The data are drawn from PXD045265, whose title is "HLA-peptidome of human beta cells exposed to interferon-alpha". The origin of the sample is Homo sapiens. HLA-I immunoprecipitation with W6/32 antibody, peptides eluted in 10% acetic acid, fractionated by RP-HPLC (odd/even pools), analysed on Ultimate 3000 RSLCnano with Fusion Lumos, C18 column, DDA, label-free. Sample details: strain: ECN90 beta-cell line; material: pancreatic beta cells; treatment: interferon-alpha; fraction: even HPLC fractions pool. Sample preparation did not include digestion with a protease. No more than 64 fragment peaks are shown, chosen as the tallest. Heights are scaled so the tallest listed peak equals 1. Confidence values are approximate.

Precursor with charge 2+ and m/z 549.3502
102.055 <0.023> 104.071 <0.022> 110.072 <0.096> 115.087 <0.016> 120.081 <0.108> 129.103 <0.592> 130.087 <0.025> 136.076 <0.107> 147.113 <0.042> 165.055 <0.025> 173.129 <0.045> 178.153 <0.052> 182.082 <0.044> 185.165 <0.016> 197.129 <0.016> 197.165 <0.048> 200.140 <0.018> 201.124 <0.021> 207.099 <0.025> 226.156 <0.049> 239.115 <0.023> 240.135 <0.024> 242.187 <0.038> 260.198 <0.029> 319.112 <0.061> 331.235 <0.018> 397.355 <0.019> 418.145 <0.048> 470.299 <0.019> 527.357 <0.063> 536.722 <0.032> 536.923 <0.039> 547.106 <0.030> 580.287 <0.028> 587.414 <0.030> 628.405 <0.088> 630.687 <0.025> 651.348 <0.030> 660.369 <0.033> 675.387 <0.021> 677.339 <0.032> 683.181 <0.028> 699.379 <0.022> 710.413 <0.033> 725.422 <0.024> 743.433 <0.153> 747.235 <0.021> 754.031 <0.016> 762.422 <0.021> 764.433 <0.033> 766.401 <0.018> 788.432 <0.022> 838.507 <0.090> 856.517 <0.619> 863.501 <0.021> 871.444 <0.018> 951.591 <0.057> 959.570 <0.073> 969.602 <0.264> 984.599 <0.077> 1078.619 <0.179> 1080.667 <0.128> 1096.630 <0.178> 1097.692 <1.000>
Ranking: {"KIIDTPGLLK": "high"}
Elemental formula: C51H92N12O14
Protein match: Pleckstrin homology domain-containing family G member 3 (PLEKHG3, A1L390)
Protein positions: 122-131
Species: Homo sapiens
Measured neutral mass: 1096.686 Da
Order not shown by the fragments: P6-G7
Ions assigned:
y(1)-H2O: 129.10
y(1)-NH3: 130.09
y(1): 147.11
b(2): 242.19
y(2): 260.20
b(4): 470.30
y(5): 527.36
y(6): 628.41
b(7): 725.42
y(7): 743.43
b(8): 838.51
y(8): 856.52
b(9): 951.59
y(9): 969.60
precursor: 1097.69